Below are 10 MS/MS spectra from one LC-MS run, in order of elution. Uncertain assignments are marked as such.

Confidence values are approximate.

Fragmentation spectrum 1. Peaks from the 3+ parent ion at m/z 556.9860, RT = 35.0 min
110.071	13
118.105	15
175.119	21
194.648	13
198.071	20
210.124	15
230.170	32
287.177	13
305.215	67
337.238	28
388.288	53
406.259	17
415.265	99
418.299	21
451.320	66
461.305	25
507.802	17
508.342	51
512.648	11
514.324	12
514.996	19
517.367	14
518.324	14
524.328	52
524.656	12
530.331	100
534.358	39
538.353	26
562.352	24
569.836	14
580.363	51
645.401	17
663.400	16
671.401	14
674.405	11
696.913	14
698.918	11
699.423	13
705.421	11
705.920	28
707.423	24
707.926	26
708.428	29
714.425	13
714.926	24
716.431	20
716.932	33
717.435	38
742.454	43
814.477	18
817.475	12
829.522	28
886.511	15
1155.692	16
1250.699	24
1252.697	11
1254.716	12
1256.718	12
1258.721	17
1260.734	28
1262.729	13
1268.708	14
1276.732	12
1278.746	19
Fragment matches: 110.071 is imm. H, 305.215 is whole tag, 337.238 is b3++, 415.265 is b5-H3PO4++, 418.299 is b1, 451.320 is y1, 508.342 is y2, 517.367 is b2, 524.328 is parent-H3PO4+++, 645.401 is y3, 742.454 is y4, 829.522 is b5-H3PO4
Peptide call: (tmtpro)-LVRSS(ph)PHGK(tmtpro)
Confidence in the match: 0.90
Other contenders: (tmtpro)-LVRS(ph)SPHGK(tmtpro), 0.10
Positional isomers that this scan does not fully resolve.

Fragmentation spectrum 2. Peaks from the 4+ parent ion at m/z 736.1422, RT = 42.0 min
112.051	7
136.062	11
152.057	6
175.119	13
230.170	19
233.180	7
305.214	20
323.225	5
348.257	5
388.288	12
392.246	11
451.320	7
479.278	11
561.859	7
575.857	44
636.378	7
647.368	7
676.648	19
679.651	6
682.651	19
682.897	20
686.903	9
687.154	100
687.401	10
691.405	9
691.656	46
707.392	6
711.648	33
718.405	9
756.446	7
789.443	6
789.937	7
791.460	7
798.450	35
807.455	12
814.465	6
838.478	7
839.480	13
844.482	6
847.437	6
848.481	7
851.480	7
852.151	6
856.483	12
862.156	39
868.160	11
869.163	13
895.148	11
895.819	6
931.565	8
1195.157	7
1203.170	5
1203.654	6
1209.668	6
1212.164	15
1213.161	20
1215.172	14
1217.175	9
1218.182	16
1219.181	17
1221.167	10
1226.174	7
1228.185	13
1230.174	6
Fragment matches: 175.119 is y1, 305.214 is whole tag, 392.246 is b1, 479.278 is b2, 575.857 is b6++, 636.378 is y9-H3PO4++, 647.368 is b4, 686.903 is y10-H3PO4++, 687.401 is b9-H3PO4++, 711.648 is parent-H3PO4++++, 718.405 is b5, 847.437 is y13-H3PO4++, 931.565 is y6-H3PO4
Peptide call: (tmtpro)-SSPAAK(tmtpro)PGS(ph)TPSRPSS(ph)AK(tmtpro)R
Confidence in the match: 0.40
Other contenders: (tmtpro)-SSPAAK(tmtpro)PGS(ph)TPSRPS(ph)SAK(tmtpro)R, 0.30; (tmtpro)-SSPAAK(tmtpro)PGS(ph)TPS(ph)RPSSAK(tmtpro)R, 0.15; (tmtpro)-SSPAAK(tmtpro)PGST(ph)PSRPSS(ph)AK(tmtpro)R, 0.05
Positional isomers that this scan does not fully resolve.

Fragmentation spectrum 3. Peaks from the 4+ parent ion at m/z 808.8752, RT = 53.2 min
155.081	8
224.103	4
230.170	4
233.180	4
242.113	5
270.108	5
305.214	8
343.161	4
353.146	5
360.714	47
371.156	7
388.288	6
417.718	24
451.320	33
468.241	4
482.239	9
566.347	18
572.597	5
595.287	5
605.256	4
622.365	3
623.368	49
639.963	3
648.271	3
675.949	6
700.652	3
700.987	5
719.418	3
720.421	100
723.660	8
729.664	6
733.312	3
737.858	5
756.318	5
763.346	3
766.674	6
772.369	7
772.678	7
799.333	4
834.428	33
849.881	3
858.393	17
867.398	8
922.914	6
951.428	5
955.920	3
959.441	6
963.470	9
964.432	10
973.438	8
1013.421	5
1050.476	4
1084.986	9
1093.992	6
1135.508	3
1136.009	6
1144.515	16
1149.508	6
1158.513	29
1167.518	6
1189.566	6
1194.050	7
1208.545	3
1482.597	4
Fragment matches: 155.081 is internal PG, 224.103 is internal PGS-H2O, 242.113 is internal PGS, 270.108 is internal PGD, 305.214 is whole tag, 343.161 is internal TPGS, 360.714 is y4++, 371.156 is internal PGSE, 417.718 is b4++, 451.320 is y1, 482.239 is b5++, 566.347 is y2, 595.287 is b7++, 605.256 is b12+++, 623.368 is y3, 648.271 is b13+++, 720.421 is y4, 733.312 is b16+++, 737.858 is b9++, 772.369 is b10-H3PO4++, 834.428 is b4, 858.393 is b12-H3PO4++, 922.914 is b13-H3PO4++, 963.470 is b5, 973.438 is b14-H3PO4++, 1013.421 is b14-H2O++, 1050.476 is b16-H3PO4++, 1093.992 is b17-H3PO4++, 1135.508 is y18++, 1136.009 is y18++ iso1, 1158.513 is b18-H3PO4++, 1189.566 is b7
Peptide call: (tmtpro)-REEDEPEERS(ph)GDETPGSEVPGDK(tmtpro)
Confidence in the match: 0.98

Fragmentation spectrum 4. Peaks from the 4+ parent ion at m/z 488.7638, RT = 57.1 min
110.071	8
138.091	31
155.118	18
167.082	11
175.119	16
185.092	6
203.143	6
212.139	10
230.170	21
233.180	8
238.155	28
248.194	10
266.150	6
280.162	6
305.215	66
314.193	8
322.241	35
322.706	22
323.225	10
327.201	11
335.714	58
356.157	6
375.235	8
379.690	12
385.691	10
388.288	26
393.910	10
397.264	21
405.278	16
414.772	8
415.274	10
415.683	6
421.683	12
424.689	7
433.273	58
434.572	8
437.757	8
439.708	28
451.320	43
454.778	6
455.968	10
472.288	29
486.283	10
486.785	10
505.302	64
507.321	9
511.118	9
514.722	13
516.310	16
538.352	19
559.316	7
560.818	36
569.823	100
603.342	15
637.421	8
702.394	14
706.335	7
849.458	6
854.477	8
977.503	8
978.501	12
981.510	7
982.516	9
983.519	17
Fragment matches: 305.215 is whole tag, 397.264 is y4++, 405.278 is a1, 433.273 is b1, 451.320 is y1, 454.778 is y5++, 505.302 is y6++, 516.310 is b2-H3PO4, 538.352 is y2, 560.818 is y7-H2O++, 569.823 is y7++, 603.342 is b3-H3PO4, 637.421 is y3
Peptide call: (tmtpro)-QT(ph)SIETDRVSK(tmtpro)
Confidence in the match: 0.75
Other contenders: (tmtpro)-QTS(ph)IETDRVSK(tmtpro), 0.25
Positional isomers that this scan does not fully resolve.

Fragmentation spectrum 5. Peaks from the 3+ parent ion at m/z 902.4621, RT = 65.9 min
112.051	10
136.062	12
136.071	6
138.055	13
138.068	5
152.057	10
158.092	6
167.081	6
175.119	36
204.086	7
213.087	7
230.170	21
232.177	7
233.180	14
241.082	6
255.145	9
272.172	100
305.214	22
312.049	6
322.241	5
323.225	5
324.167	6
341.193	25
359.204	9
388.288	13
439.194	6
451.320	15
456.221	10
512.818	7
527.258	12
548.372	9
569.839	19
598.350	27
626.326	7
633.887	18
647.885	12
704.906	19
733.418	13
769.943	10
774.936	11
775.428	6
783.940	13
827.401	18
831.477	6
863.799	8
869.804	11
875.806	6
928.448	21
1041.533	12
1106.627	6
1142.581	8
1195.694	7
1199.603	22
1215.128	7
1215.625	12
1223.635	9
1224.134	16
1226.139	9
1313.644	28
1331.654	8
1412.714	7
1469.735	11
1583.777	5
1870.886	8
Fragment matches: 158.092 is y1-NH3, 175.119 is y1, 255.145 is y2-NH3, 272.172 is y2, 305.214 is whole tag, 341.193 is y3-H3PO4, 456.221 is y4-H3PO4, 512.818 is b4++, 527.258 is y5-H3PO4, 569.839 is b5++, 598.350 is b6++, 626.326 is y6-H3PO4, 647.885 is b7++, 704.906 is b8++, 733.418 is b9++, 774.936 is b10-H2O++, 775.428 is b10-NH3++, 783.940 is b10++, 827.401 is y8-H3PO4, 831.477 is b11-H2O++, 869.804 is parent-H3PO4+++, 928.448 is y9-H3PO4, 1041.533 is y10-H3PO4, 1142.581 is y11-H3PO4, 1195.694 is b6, 1199.603 is y12-H3PO4, 1313.644 is y13-H3PO4, 1412.714 is y14-H3PO4, 1469.735 is y15-H3PO4, 1583.777 is y16-H3PO4, 1870.886 is y19-H3PO4
Peptide call: (tmtpro)-K(tmtpro)GTENGVNGTLTSNVADS(ph)PR
Confidence in the match: 0.99

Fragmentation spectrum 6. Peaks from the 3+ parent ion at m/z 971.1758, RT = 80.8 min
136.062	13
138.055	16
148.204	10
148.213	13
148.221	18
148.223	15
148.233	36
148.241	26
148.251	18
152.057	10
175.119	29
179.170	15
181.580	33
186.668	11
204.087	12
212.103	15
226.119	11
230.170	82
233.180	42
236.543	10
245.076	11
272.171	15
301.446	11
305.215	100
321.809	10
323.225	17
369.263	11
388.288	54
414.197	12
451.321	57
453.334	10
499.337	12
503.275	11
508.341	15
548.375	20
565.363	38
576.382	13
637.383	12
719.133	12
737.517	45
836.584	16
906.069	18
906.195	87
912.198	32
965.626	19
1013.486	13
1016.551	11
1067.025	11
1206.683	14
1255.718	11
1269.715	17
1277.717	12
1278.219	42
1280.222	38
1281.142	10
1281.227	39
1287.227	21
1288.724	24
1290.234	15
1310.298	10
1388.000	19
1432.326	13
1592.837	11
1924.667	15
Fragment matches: 305.215 is whole tag, 369.263 is b1++, 451.321 is y1, 499.337 is y4++, 508.341 is y2, 565.363 is y3, 737.517 is b1, 836.584 is b2, 965.626 is b3
Peptide call: (tmtpro)-K(tmtpro)VELS(ph)ES(ph)EEDK(tmtpro)GGK(tmtpro)
Confidence in the match: 0.90

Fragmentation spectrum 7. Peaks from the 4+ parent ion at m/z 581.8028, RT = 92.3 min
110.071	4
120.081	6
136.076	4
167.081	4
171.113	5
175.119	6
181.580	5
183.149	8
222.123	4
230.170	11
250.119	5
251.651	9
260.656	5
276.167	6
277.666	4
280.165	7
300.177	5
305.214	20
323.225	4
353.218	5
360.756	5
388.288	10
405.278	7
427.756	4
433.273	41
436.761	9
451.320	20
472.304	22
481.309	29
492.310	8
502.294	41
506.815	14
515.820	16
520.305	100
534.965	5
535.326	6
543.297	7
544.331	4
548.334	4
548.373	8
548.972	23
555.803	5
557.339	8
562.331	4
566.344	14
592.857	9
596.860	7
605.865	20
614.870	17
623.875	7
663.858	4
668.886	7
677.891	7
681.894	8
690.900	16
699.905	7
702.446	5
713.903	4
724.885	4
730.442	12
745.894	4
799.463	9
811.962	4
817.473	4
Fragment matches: 305.214 is whole tag, 360.756 is y3++, 405.278 is a1, 433.273 is b1, 451.320 is y1, 472.304 is y6-H2O++, 481.309 is y6++, 492.310 is a2, 502.294 is b2-H2O, 515.820 is y7-H3PO4++, 520.305 is b2, 555.803 is y7-H2O++, 566.344 is y8-H3PO4++, 614.870 is y9-H3PO4++, 663.858 is y9++, 702.446 is a4, 730.442 is b4, 799.463 is b5-H2O, 817.473 is b5
Peptide call: (tmtpro)-QSPIST(ph)PTS(ph)PGSLRK(tmtpro)
Confidence in the match: 0.85
Other contenders: (tmtpro)-QSPIST(ph)PTSPGS(ph)LRK(tmtpro), 0.10
Positional isomers that this scan does not fully resolve.

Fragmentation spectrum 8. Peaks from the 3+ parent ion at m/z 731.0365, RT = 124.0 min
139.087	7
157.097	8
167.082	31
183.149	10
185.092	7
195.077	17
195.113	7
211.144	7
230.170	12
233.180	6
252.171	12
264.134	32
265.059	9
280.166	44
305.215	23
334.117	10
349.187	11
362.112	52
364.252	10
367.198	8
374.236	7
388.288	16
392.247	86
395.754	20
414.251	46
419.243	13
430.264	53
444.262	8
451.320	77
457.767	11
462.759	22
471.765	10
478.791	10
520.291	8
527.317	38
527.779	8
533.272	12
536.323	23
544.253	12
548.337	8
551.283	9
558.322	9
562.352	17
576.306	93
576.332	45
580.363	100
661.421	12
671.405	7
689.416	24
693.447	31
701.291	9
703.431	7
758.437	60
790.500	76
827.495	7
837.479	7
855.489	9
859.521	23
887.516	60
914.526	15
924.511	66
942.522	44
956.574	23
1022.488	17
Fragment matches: 157.097 is internal PS-CO, 167.082 is internal PS-H2O, 183.149 is internal PL-CO, 185.092 is internal PS, 195.113 is internal PP, 211.144 is internal PL, 265.059 is internal S(ph)P, 305.215 is whole tag, 362.112 is internal PPS(ph), 364.252 is a1, 392.247 is b1, 395.754 is y4++, 430.264 is y5-H3PO4++, 451.320 is y1, 478.791 is y6-H3PO4++, 527.317 is y7-H3PO4++, 527.779 is y6++, 548.337 is a3, 558.322 is b3-H2O, 562.352 is y2-H2O, 576.306 is y7++, 576.332 is b3, 580.363 is y2, 661.421 is a4, 671.405 is b4-H2O, 689.416 is b4, 693.447 is y3, 701.291 is internal PPS(ph)PLE, 758.437 is b5-H3PO4, 790.500 is y4, 855.489 is b6-H3PO4, 859.521 is y5-H3PO4, 942.522 is b7-H3PO4, 956.574 is y6-H3PO4, 1022.488 is b7-H2O
Peptide call: (tmtpro)-SPSLS(ph)PSPPS(ph)PLEK(tmtpro)
Confidence in the match: 0.98

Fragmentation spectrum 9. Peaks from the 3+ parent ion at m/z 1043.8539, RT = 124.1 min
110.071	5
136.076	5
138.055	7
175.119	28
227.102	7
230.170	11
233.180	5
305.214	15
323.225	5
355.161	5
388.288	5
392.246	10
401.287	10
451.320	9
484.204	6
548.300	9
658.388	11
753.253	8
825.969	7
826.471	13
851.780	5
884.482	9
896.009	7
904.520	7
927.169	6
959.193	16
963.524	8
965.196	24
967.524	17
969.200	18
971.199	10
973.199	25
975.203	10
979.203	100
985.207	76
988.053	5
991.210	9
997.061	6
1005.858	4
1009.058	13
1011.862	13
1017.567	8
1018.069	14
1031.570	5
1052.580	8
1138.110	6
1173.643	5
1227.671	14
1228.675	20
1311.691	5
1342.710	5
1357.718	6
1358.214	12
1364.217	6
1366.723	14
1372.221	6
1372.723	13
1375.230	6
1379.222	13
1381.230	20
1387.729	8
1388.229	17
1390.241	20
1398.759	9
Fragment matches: 175.119 is y1, 305.214 is whole tag, 392.246 is b1, 401.287 is y3, 548.300 is b3-H3PO4, 658.388 is y5, 825.969 is y14++, 826.471 is y14++ iso1, 884.482 is y7, 1227.671 is y10, 1228.675 is y10 iso1
Peptide call: (tmtpro)-SSS(ph)LGNS(ph)PERGPLRPFVPEQELLR
Confidence in the match: 0.45
Other contenders: (tmtpro)-SS(ph)SLGNS(ph)PERGPLRPFVPEQELLR, 0.40
Positional isomers that this scan does not fully resolve.

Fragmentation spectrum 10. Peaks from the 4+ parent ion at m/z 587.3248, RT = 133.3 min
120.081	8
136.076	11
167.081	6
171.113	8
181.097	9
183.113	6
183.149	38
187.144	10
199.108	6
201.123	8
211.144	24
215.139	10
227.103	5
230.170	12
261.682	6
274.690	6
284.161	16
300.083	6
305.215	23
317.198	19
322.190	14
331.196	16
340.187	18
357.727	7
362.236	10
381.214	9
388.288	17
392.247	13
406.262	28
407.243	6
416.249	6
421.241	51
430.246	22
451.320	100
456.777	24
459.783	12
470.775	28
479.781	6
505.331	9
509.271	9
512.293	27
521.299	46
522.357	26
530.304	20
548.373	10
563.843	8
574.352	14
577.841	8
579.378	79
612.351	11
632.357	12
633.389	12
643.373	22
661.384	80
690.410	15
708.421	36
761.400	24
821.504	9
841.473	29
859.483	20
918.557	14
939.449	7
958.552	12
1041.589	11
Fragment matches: 261.682 is y2++, 305.215 is whole tag, 340.187 is internal PLE, 392.247 is b1, 451.320 is y1, 459.783 is y6++, 505.331 is b2, 522.357 is y2, 530.304 is y8-NH3++, 574.352 is b3-H3PO4, 579.378 is y3, 661.384 is b4-H3PO4, 690.410 is y4-H2O, 708.421 is y4, 821.504 is y5, 859.483 is b6-H3PO4, 918.557 is y6, 939.449 is b6-H2O, 958.552 is b7-H3PO4
Peptide call: (tmtpro)-SLS(ph)SPTVTLSAPLEGAK(tmtpro)
Confidence in the match: 0.55
Other contenders: (tmtpro)-SLSS(ph)PTVTLSAPLEGAK(tmtpro), 0.45
Positional isomers that this scan does not fully resolve.

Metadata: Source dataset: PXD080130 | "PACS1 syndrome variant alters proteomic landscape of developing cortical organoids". This sample is of Homo sapiens origin. The sample: material: cortical organoids. Digested with trypsin. Fragment spectra were generated by HCD and measured on Orbitrap Fusion Lumos.